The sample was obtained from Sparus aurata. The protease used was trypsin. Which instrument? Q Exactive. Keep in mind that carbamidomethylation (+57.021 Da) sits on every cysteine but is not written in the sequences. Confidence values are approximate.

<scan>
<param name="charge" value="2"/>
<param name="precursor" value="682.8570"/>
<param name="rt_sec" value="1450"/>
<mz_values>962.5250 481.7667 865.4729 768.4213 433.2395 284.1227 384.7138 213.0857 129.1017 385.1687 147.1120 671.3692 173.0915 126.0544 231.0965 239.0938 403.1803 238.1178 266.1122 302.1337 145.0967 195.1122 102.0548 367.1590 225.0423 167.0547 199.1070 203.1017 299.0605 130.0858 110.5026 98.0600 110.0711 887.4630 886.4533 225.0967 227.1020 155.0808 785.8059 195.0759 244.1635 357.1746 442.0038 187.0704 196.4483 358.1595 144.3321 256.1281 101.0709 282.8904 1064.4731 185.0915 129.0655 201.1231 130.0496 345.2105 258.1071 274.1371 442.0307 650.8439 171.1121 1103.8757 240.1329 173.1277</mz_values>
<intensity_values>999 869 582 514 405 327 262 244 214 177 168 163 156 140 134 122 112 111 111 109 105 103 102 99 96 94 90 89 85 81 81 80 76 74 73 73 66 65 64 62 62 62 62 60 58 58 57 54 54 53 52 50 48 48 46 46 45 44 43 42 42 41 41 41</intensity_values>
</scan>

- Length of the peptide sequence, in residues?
  13 residues in total.

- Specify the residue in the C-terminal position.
  Lysine, symbol K.

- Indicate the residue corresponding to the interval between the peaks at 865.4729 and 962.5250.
  The gap equals 97.0521 and corresponds to proline (P), which has a residue mass of 97.0528.

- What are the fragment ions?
  147.1120 → y1
345.2105 → y3
671.3692 → y6
768.4213 → y7
384.7138 → y7²⁺
865.4729 → y8
433.2395 → y8²⁺
962.5250 → y9
481.7667 → y9²⁺
231.0965 → b2
302.1337 → b3
403.1803 → b4
129.1017 → y1-H2O
130.0858 → y1-NH3
213.0857 → b2-H2O
284.1227 → b3-H2O
385.1687 → b4-H2O
102.0548 → a1
203.1017 → a2
274.1371 → a3
145.0967 → int. TA-CO
155.0808 → int. TA-H2O
171.1121 → int. TP-CO
173.0915 → int. TA
195.1122 → int. PP
199.1070 → int. TP
101.0709 → Q immonium

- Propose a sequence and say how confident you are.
  1. ETATPPPPQTPTK: confident

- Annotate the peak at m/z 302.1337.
  Peak m/z 302.1337 -> b3: the first 3 residues (ETA), charge 1+.

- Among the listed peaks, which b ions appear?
  b2, b3 and b4.

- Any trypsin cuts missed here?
  Count: 0.

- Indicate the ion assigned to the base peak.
  m/z 962.5250: y9, the last 9 residues (PPPPQTPTK), charge 1+.